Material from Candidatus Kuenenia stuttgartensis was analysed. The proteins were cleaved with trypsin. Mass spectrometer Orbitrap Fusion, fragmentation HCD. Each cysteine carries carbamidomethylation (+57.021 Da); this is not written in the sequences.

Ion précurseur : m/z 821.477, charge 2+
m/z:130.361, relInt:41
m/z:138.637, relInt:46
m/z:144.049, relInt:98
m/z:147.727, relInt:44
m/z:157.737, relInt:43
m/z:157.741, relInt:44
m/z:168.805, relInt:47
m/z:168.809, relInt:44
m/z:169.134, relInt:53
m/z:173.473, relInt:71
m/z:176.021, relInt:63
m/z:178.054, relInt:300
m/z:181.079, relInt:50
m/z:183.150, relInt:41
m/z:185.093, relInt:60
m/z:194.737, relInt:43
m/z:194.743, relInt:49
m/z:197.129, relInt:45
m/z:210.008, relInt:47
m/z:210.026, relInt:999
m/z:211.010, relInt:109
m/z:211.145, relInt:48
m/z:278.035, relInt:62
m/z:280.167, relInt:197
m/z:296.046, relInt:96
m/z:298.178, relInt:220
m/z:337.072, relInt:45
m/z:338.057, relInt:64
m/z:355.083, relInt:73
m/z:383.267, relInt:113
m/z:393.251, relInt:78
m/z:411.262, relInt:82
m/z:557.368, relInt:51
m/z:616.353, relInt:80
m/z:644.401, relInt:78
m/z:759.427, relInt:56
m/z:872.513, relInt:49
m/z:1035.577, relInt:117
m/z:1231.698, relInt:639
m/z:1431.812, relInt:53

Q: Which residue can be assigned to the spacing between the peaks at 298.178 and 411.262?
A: Taking the difference yields 113.084, in agreement with leucine or isoleucine (L/I), residue mass 113.084.

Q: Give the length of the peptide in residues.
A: 15 residues in total.

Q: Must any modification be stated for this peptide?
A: None to report.

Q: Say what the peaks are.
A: {"y5": 557.37, "y6 +S": 644.40, "y7 +D": 759.43, "y8 +I": 872.51, "y9 +Y": 1035.58, "y11 +PV": 1231.70, "y11^2+": 616.35, "y13 +SI": 1431.81, "b2 +IP": 211.15, "b3 +S": 298.18, "b4 +I": 411.26, "b3-H2O": 280.17, "b4-H2O": 393.25, "a2": 183.15, "a4": 383.27}

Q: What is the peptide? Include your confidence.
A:
  IPSIPVYIDSPLTVK (confident, 99%)

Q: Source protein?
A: Metallo-beta-lactamase family protein, RNA-specific (KsCSTR_48160, Q1PVS7, Kuenenia stuttgartiensis), residues 272 to 286.

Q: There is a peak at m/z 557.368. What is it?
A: For m/z 557.368, the assignment is y5: the last 5 residues (PLTVK), charge 1+.